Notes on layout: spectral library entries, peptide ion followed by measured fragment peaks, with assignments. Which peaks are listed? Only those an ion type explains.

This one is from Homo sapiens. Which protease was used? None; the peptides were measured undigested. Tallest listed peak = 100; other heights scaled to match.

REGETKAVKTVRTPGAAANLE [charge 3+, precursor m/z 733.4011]
183.112 6 int. TV-H2O, 186.088 10 int. AN
200.139 24 int. KA, 201.123 8 int. TV
228.133 16 int. NL, 257.124 6 int. AAN
261.143 35 y2, 377.693 16 b7-H2O++
386.699 14 b7++, 436.235 7 b8++
472.216 9 b4, 500.283 17 b9++
573.262 7 b5, 669.377 8 b12-H2O++
678.392 5 b12++, 678.892 5 b12++ M+1
701.351 14 b6, 727.720 6 p-NH3+++
728.917 5 b13++, 772.395 10 b7
805.949 5 b15++, 841.471 22 b16++
843.464 9 a8, 871.458 16 b8
876.987 37 b17++, 903.993 5 b18-NH3++
912.504 44 b18++, 961.014 15 b19-NH3++
969.525 100 b19++, 1182.613 6 y12-NH3
1199.640 8 y12
Confidence: near certain

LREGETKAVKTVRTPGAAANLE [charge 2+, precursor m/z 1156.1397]
253.166 14 b2-NH3, 270.193 5 b2
368.194 4 int. PGAAA, 371.238 4 a3
399.235 7 b3, 472.217 7 int. REGE
585.299 19 b5, 724.360 3 y8-H2O
742.373 10 y8, 785.455 5 b14++
814.450 5 b7, 843.432 4 y9
984.539 4 b9, 1017.565 6 b20-NH3++
1026.068 5 b20++, 1074.104 4 b21-NH3++
1082.599 10 b21++, 1090.593 12 y21-H2O++
1099.601 16 y21++, 1112.637 7 b10
1147.143 30 p-H2O++, 1147.632 100 p-NH3++
1199.644 6 y12, 1327.729 6 y13
1426.805 7 y14, 1497.835 8 y15
1625.922 3 y16, 1726.979 11 y17
2042.080 8 y20
Confidence: near certain